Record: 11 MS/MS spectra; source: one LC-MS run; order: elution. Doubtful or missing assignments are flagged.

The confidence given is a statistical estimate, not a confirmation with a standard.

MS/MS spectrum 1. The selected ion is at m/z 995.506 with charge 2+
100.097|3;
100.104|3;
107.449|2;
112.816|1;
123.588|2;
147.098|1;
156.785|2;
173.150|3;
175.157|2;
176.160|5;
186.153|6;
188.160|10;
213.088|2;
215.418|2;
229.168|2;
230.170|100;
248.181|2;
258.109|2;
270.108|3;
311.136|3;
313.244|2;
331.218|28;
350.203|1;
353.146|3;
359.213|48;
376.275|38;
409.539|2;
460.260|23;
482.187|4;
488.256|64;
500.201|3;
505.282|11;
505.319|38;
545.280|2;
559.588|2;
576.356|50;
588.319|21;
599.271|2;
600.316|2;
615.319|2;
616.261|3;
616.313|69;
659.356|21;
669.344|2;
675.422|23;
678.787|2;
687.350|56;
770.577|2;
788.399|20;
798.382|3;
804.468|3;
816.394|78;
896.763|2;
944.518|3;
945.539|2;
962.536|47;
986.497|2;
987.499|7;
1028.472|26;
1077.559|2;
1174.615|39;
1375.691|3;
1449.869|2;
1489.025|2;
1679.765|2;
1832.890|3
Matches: unknown

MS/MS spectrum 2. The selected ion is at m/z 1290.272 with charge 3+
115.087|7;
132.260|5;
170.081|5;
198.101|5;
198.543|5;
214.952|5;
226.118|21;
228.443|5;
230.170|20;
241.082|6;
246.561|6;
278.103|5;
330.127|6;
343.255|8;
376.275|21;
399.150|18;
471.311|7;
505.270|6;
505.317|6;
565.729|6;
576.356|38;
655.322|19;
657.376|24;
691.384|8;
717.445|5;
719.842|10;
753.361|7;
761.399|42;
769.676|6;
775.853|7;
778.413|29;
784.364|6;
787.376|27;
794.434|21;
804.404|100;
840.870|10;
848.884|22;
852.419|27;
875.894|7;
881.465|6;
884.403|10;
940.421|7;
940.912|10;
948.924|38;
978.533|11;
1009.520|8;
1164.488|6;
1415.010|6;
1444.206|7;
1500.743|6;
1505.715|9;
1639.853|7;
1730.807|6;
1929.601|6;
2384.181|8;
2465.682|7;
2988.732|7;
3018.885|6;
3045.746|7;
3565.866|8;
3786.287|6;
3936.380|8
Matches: {"(tmt)-LQGEHSQNGEEEEAEIQPQPDGEESISDAEK(tmt) via the M+1 peak": "highly likely, 95%"}
Molecular formula: C154[13C]8H253N41[15N]2O66 | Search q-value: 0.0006 | Organism: Mus musculus
What each peak is: y1 = 376.28; y2 = 505.32; y3 = 576.36; y4 = 691.38; y5 = 778.41; y7 = 978.53; y12 = 1505.72; y12(2+) = 753.36; b1 = 343.26; b2 = 471.31; b4 = 657.38; b5 = 794.43; b6 = 881.47; b7 = 1009.52; b7(2+) = 505.27; b10(2+) = 655.32; b11(2+) = 719.84; b12(2+) = 784.36; b13(2+) = 848.88; b14(2+) = 884.40; b15(2+) = 948.92; b12-NH3(2+) = 775.85; b14-NH3(2+) = 875.89; b15-NH3(2+) = 940.42; QP internal = 226.12; EEA internal = 330.13; PDGE internal = 399.15; tag ion = 230.17

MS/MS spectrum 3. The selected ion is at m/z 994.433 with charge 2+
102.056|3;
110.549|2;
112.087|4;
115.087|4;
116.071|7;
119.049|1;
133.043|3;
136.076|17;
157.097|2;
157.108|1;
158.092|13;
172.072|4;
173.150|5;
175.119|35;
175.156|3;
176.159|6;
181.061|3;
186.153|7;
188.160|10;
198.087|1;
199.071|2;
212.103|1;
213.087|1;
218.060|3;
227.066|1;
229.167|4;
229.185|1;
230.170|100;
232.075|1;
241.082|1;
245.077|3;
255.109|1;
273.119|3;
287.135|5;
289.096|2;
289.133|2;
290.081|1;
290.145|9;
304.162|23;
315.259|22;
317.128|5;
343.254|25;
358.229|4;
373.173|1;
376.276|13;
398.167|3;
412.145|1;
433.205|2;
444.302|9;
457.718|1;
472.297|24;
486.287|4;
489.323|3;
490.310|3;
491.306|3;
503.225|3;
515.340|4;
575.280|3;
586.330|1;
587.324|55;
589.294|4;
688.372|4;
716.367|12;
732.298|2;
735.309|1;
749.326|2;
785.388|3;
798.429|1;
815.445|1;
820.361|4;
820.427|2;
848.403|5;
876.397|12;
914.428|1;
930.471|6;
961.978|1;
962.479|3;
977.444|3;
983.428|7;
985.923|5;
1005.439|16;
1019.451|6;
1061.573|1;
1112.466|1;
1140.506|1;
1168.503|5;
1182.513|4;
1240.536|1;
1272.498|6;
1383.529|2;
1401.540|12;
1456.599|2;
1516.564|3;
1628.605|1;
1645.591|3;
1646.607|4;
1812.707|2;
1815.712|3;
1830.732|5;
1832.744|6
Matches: unknown

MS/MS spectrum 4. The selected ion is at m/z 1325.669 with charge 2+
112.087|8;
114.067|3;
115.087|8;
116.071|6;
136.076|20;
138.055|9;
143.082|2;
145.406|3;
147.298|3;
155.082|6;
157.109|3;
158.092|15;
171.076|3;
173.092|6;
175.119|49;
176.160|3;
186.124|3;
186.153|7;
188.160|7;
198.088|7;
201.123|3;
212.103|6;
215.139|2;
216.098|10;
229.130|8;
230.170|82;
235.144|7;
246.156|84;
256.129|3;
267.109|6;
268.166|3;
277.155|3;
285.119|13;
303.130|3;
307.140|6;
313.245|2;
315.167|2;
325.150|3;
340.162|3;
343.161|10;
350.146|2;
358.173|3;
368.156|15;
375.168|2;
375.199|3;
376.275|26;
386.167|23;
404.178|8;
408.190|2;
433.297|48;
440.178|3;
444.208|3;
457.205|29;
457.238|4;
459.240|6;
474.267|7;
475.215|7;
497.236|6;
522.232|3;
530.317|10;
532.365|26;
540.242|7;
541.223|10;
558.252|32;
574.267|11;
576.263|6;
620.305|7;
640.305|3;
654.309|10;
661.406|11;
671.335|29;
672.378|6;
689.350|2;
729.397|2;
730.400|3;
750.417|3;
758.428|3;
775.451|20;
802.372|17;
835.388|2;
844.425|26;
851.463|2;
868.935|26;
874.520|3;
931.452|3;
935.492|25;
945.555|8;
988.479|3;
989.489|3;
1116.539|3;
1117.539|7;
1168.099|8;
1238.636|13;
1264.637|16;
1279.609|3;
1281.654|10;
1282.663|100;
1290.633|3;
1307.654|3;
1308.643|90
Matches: {"(tmt)-VDK(succ)GDSGQYTC(cam)YAVNEVGK(tmt) via the M+2 peak": "highly likely, 90%"}
Molecular formula: C108[13C]8H180N26[15N]2O40S | Organism: Mus musculus
What each peak is: y1 = 376.28; y2 = 433.30; y3 = 532.37; y4 = 661.41; y5 = 775.45; y6 = 874.52; y7 = 945.56; b3 = 672.38; b4 = 729.40; b5 = 844.43; b6 = 931.45; b7 = 988.48; b8 = 1116.54; b9 = 1279.61; b9(2+) = 640.31; y5-NH3 = 758.43; immonium Y = 136.08; tag ion = 230.17; b4 13C = 730.40; b7 13C = 989.49; b8 13C = 1117.54

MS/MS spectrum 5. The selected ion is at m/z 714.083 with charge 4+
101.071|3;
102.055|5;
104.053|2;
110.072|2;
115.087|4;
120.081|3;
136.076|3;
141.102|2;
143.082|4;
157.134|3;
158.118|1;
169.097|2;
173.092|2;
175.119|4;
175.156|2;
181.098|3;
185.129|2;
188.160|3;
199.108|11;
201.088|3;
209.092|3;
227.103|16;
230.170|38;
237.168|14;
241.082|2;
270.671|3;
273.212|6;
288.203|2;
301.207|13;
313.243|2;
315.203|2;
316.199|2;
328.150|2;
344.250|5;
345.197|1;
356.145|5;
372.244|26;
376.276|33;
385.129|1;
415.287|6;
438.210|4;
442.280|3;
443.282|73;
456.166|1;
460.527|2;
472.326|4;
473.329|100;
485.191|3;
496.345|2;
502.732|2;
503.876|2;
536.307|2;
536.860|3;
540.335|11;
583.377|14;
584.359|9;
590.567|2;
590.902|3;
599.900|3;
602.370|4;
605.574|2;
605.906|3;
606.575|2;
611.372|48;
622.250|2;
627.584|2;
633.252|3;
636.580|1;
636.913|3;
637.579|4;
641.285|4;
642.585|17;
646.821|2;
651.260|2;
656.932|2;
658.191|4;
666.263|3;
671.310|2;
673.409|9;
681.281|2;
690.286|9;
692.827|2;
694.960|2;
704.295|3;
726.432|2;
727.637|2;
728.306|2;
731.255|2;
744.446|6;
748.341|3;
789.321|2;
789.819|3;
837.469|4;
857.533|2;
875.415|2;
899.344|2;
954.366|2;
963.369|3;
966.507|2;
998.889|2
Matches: {"(tmt)-AAAPAPEEEMDEC(cam)EQALAAEPK(tmt) plus a potassium ion in place of a proton (+37.956 Da), site not determined": "highly likely, 90%"}
Organism: Mus musculus
What each peak is: y1 = 376.28; y2 = 473.33; y2(2+) = 237.17; y3 = 602.37; y4 = 673.41; y5 = 744.45; y6 = 857.53; b1 = 301.21; b2 = 372.24; b3 = 443.28; b4 = 540.34; b5 = 611.37; b7 = 837.47; b8 = 966.51; y3-H2O = 584.36; y5-H2O = 726.43; y11-NH3(2+) = 748.34; a1 = 273.21; a2 = 344.25; a3 = 415.29; a5 = 583.38; AA-CO internal = 115.09; AP-CO internal = 141.10; AA internal = 143.08; AL-CO internal = 157.13; AP internal = 169.10; AE-CO internal = 173.09; AL internal = 185.13; PE-CO internal = 199.11; AE internal = 201.09; PE-H2O internal = 209.09; PE internal = 227.10; PEE internal = 356.15; PEEE internal = 485.19; PEEEMD internal = 731.26; immonium Q = 101.07; immonium E = 102.06; immonium M = 104.05; tag ion = 230.17

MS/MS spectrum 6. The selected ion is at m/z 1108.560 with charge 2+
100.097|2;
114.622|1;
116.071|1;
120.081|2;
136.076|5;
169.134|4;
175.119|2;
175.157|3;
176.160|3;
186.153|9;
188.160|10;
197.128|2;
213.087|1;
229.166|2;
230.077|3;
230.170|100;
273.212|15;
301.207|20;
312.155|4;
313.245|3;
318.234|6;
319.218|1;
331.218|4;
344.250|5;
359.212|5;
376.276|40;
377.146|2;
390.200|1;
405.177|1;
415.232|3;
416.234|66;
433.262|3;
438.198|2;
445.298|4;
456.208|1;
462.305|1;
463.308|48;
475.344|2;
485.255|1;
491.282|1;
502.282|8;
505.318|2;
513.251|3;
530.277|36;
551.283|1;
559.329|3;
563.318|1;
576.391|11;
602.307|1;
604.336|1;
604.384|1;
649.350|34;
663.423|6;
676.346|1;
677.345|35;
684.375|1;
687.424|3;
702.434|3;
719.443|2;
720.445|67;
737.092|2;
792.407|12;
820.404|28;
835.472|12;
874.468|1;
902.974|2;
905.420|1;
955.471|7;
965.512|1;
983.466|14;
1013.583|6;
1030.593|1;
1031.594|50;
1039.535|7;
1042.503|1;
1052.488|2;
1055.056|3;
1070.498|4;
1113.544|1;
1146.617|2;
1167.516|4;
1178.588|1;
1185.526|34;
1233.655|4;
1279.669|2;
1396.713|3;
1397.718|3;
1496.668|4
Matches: {"(tmt)-ADNFE(me)YSDPVDGSISK(tmt)": "highly likely, 90%"}
Molecular formula: C92[13C]8H152N20[15N]2O34 | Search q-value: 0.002 | Organism: Mus musculus
What each peak is: y1 = 376.28; y2 = 463.31; y3 = 576.39; y4 = 663.42; y5 = 720.45; y6 = 835.47; y8 = 1031.59; y9 = 1146.62; y10 = 1233.66; y11 = 1396.71; b1 = 301.21; b2 = 416.23; b3 = 530.28; b4 = 677.35; b5 = 820.40; b6 = 983.47; b7 = 1070.50; b8 = 1185.53; b11 = 1496.67; y2-H2O = 445.30; y5-H2O = 702.43; y8-H2O = 1013.58; b3-NH3 = 513.25; b7-H2O = 1052.49; b8-H2O = 1167.52; a1 = 273.21; a3 = 502.28; a4 = 649.35; a5 = 792.41; a6 = 955.47; a7 = 1042.50; PV-CO internal = 169.13; PV internal = 197.13; DP internal = 213.09; DN internal = 230.08; DPV internal = 312.16; DNF internal = 377.15; NFE(me) internal = 405.18; PVDGS internal = 456.21; immonium F = 120.08; immonium Y = 136.08; tag ion = 230.17; y11 13C = 1397.72

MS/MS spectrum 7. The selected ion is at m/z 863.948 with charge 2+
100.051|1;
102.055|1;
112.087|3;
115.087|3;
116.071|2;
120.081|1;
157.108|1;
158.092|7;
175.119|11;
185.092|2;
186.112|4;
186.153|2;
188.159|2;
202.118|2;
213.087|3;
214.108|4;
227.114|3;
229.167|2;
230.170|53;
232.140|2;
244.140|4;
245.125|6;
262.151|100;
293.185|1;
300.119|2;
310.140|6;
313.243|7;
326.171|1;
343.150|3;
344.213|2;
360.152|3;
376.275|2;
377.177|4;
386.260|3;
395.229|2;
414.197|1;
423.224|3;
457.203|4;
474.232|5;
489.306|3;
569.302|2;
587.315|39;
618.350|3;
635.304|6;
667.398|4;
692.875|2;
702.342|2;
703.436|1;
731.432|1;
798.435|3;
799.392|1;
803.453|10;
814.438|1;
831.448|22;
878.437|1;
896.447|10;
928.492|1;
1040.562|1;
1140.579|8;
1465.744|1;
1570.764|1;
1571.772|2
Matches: {"(tmt)-LEMK(succ)PPDIPDSR": "more likely than not, 80%"}
What each peak is: y1 = 175.12; y2 = 262.15; y3 = 377.18; y4 = 474.23; y5 = 587.32; y6 = 702.34; y7 = 799.39; y8 = 896.45; b4 = 831.45; b5 = 928.49; b7 = 1140.58; b10 = 1465.74; y1-H2O = 157.11; y1-NH3 = 158.09; y2-H2O = 244.14; y2-NH3 = 245.13; y3-NH3 = 360.15; y4-NH3 = 457.20; y5-H2O = 569.30; y8-H2O = 878.44; a4 = 803.45; PD-CO internal = 185.09; PD internal = 213.09; PDS internal = 300.12; PPD internal = 310.14; K(succ)P internal = 326.17; K(succ)PP internal = 423.22; PPDIPD internal = 635.30; immonium E = 102.06; immonium R-NH3 = 112.09; tag ion = 230.17

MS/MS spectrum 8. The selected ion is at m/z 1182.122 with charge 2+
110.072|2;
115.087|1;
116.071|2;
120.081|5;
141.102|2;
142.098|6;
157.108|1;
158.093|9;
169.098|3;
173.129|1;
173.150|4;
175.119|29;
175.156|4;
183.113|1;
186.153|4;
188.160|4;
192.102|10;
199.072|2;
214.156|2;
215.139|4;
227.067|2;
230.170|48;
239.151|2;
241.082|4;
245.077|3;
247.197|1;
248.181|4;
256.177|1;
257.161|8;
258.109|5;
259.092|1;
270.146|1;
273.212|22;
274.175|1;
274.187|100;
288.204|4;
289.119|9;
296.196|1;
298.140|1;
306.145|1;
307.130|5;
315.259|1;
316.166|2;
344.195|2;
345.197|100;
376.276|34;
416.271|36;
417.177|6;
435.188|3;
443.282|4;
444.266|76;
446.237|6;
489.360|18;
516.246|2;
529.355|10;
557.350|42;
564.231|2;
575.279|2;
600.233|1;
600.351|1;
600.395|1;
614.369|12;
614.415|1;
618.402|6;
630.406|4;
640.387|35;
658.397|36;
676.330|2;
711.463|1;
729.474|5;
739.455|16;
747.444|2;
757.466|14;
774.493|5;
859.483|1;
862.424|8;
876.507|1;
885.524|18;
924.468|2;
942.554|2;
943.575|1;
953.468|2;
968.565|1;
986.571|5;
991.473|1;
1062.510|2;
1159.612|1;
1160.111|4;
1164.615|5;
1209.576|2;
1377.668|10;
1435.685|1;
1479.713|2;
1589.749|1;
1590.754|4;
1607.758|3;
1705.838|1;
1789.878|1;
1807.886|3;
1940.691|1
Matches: {"(tmt)-DVITVQTPAFAESVTEGDVR": "almost certain, 99%"}
Molecular formula: C100[13C]4H168N25[15N]O36 | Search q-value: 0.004 | Organism: Mus musculus
What each peak is: y1 = 175.12; y2 = 274.19; y4 = 446.24; y5 = 575.28; y6 = 676.33; y8 = 862.42; y9 = 991.47; y10 = 1062.51; y11 = 1209.58; y13 = 1377.67; y16 = 1705.84; b1 = 345.20; b2 = 444.27; b3 = 557.35; b4 = 658.40; b5 = 757.47; b6 = 885.52; b7 = 986.57; y1-H2O = 157.11; y1-NH3 = 158.09; y2-H2O = 256.18; y2-NH3 = 257.16; y15-NH3 = 1589.75; b4-H2O = 640.39; b5-H2O = 739.46; b7-H2O = 968.57; a2 = 416.27; a3 = 529.36; a4 = 630.41; a5 = 729.47; PA-CO internal = 141.10; PA internal = 169.10; IT internal = 215.14; TPA internal = 270.15; PAF internal = 316.17; FAES internal = 435.19; PAFAE internal = 516.25; immonium F = 120.08; tag ion = 230.17

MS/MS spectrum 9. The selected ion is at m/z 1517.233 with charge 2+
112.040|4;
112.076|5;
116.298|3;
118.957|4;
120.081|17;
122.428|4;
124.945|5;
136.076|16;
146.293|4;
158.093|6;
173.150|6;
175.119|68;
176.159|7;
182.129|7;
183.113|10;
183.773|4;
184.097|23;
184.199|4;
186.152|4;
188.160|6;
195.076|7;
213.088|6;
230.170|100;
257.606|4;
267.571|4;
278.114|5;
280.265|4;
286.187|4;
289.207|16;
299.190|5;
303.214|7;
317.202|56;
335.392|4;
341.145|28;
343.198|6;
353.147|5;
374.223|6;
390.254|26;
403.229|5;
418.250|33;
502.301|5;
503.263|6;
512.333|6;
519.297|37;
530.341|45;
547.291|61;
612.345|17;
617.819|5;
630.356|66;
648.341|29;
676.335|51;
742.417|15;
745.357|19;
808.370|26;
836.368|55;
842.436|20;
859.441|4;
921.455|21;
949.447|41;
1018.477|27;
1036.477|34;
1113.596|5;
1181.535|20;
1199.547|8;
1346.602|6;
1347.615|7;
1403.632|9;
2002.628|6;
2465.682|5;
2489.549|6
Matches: {"(tmt)-STEEC(cam)LSYFGVSETTGLTPDQVK(succ)R": "more likely than not, 80%"}
What each peak is: y1 = 175.12; y2 = 403.23; y3 = 502.30; y4 = 630.36; y6 = 842.44; y9 = 1113.60; b1 = 317.20; b2 = 418.25; b3 = 547.29; b4 = 676.34; b5 = 836.37; b6 = 949.45; b7 = 1036.48; b8 = 1199.55; b9 = 1346.60; b10 = 1403.63; y1-NH3 = 158.09; y4-H2O = 612.35; b7-H2O = 1018.48; b8-H2O = 1181.54; a1 = 289.21; a2 = 390.25; a3 = 519.30; a4 = 648.34; a5 = 808.37; a6 = 921.46; PD internal = 213.09; PDQ internal = 341.15; immonium F = 120.08; immonium Y = 136.08; tag ion = 230.17; b9 13C = 1347.62

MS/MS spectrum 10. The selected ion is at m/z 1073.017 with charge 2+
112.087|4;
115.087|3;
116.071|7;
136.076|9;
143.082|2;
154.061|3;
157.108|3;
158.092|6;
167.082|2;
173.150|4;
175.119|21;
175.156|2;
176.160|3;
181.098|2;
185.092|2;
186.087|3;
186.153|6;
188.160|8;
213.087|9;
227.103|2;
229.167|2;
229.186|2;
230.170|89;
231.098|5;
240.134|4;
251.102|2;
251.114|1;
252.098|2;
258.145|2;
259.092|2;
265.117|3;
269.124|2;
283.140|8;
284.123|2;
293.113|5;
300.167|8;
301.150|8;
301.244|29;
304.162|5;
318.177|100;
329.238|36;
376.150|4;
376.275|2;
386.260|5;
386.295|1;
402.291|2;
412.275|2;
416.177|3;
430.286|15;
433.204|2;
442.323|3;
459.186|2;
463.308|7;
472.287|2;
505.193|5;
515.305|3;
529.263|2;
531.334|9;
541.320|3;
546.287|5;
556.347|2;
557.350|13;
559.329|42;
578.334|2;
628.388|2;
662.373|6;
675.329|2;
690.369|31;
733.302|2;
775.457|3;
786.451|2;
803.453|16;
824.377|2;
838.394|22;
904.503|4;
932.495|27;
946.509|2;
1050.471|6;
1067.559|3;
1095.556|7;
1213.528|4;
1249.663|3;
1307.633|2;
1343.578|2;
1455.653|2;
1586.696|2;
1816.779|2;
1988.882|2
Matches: {"(tmt)-VTEMLEYPDYELDE(me)R": "highly likely, 90%"}
Molecular formula: C92[13C]4H146N19[15N]O33S | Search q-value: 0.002 | Organism: Mus musculus
What each peak is: y1 = 175.12; y2 = 318.18; y3 = 433.20; y4 = 546.29; y5 = 675.33; y6 = 838.39; y8 = 1050.47; y9 = 1213.53; y11 = 1455.65; y12 = 1586.70; y14 = 1816.78; b1 = 329.24; b2 = 430.29; b3 = 559.33; b4 = 690.37; b5 = 803.45; b6 = 932.50; b7 = 1095.56; b9 = 1307.63; y1-H2O = 157.11; y1-NH3 = 158.09; y2-H2O = 300.17; y2-NH3 = 301.15; y3-NH3 = 416.18; y4-NH3 = 529.26; b2-H2O = 412.28; b3-H2O = 541.32; a1 = 301.24; a2 = 402.29; a3 = 531.33; a4 = 662.37; a5 = 775.46; a6 = 904.50; a7 = 1067.56; PD-CO internal = 185.09; PD internal = 213.09; TE internal = 231.10; DE(me) internal = 259.09; EY-CO internal = 265.12; EY internal = 293.11; YPD internal = 376.15; EYPD internal = 505.19; PDYELD internal = 733.30; immonium R-NH3 = 112.09; immonium Y = 136.08; tag ion = 230.17

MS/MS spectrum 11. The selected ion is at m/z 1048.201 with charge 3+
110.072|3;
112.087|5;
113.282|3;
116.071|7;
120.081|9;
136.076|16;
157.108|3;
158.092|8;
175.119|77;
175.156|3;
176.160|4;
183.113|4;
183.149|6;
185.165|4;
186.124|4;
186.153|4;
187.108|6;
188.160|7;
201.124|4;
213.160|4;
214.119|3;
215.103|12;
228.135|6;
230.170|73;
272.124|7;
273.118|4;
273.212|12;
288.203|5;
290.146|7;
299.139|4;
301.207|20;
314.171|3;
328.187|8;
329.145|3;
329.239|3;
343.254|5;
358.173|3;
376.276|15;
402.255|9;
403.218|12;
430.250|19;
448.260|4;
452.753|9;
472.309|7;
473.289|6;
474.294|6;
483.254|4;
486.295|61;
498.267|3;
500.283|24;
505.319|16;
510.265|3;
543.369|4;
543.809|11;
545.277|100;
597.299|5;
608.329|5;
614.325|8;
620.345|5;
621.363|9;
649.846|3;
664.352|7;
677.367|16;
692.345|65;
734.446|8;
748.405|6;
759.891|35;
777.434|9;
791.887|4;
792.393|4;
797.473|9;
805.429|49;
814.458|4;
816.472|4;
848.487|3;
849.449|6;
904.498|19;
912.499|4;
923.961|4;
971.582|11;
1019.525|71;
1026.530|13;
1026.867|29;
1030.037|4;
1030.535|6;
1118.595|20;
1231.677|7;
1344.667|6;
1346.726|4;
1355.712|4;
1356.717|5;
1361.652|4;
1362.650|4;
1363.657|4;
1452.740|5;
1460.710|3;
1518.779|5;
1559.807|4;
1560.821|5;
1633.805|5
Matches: {"(tmt)-AEDFIVDVINVDYGM(ox)EDK(tmt)NPIDR via the M+1 peak": "almost certain, 98%"}
Molecular formula: C132[13C]8H219N31[15N]2O46S | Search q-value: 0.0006 | Organism: Mus musculus
What each peak is: y1 = 175.12; y2 = 290.15; y4 = 500.28; y5 = 614.33; y6 = 971.58; y6(2+) = 486.30; y7(2+) = 543.81; y8(2+) = 608.33; y11(2+) = 791.89; b1 = 301.21; b2 = 430.25; b3 = 545.28; b4 = 692.35; b5 = 805.43; b6 = 904.50; b7 = 1019.53; b8 = 1118.60; b9 = 1231.68; b12 = 1559.81; y1-H2O = 157.11; y1-NH3 = 158.09; y2-NH3 = 273.12; y4-NH3 = 483.25; y5-NH3 = 597.30; y9-H2O = 1344.67; y10-CH4SO = 1355.71; y11-CH4SO = 1518.78; y11-CH4SO(2+) = 759.89; y12-CH4SO = 1633.81; a1 = 273.21; a2 = 402.26; a4 = 664.35; a5 = 777.43; p-CH4SO(3+) = 1026.53; IV-CO internal = 185.17; NV-CO internal = 186.12; VD-CO internal = 187.11; IV internal = 213.16; NV internal = 214.12; VD internal = 215.10; IN internal = 228.14; VDV internal = 314.17; IVD internal = 328.19; NVD internal = 329.15; K(tmt)N internal = 472.31; DK(tmt) internal = 473.29; immonium R-NH3 = 112.09; immonium F = 120.08; immonium Y = 136.08; tag ion = 230.17; y11(2+) 13C = 792.39; p-CH4SO(3+) 13C = 1026.87; y10-CH4SO 13C = 1356.72; b12 13C = 1560.82

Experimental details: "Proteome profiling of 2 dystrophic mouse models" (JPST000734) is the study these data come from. Sample source (organism): Mus musculus. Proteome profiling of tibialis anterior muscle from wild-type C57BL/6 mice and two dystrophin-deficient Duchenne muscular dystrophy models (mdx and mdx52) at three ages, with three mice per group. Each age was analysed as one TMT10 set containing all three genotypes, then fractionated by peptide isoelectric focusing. Conditions of this sample: strain: C57BL/6 background; material: tibialis anterior muscle; health: mixed: healthy and Duchenne muscular dystrophy models; multiplexed genotypes: wild type, mdx, mdx52 (3 mice each); fraction: IEF fraction 07. The digestion used trypsin. Spectra were acquired by HCD fragmentation; the instrument was Q Exactive.